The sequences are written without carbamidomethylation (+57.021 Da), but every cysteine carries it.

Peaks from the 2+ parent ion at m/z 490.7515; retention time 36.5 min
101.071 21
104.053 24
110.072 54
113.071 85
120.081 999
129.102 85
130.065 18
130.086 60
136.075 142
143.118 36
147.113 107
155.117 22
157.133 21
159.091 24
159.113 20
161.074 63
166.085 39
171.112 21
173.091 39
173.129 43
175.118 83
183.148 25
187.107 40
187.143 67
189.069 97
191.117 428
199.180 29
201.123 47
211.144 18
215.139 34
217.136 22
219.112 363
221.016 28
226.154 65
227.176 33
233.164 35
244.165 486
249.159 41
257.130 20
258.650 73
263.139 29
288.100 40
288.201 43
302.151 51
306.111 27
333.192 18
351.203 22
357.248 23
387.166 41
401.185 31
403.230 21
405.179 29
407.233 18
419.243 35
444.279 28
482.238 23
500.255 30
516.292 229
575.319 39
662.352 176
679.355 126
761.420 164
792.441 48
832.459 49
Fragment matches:
| m/z | ion |
|---|---|
| 175.118 | y1 +R |
| 419.243 | y3 +PF |
| 516.292 | y4 +P |
| 258.650 | y4++ |
| 679.355 | y5 +Y |
| 792.441 | y6 +I |
| 189.069 | b2 +GM |
| 302.151 | b3 +I |
| 161.074 | a2 |
| 482.238 | precursor-NH3++ |
| 104.053 | immonium M |
| 120.081 | immonium F |
| 136.075 | immonium Y |
Sequences that fit:
- GMIYPPFR, fairly high, 90%
PTMs: none
Chemical formula: C47H69N11O10S
Calculated monoisotopic mass: 979.4950 Da
Bonds covered: 5 of 7
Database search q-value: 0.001
Precursor neutral mass: 979.488 Da
Residues whose order the peaks leave open: G1-M2, P6-F7
Likely also present: FAVSMSIPK (2+), giving y1 147.113, b2 219.112, y2 244.165, y3 357.248, y4 444.279, y5 575.319, y6 662.352, y7 761.420, y8 832.459

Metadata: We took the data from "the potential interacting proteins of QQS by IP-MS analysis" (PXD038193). Sample source (organism): Arabidopsis thaliana. Experimental condition: material: anthers; time: flower stage 12-15; genotype: QQS overexpression (35S:QQS-Flag); extract: anti-FLAG immunoprecipitation. Enzyme used for proteolysis: trypsin. Data were collected with HCD fragmentation on LTQ.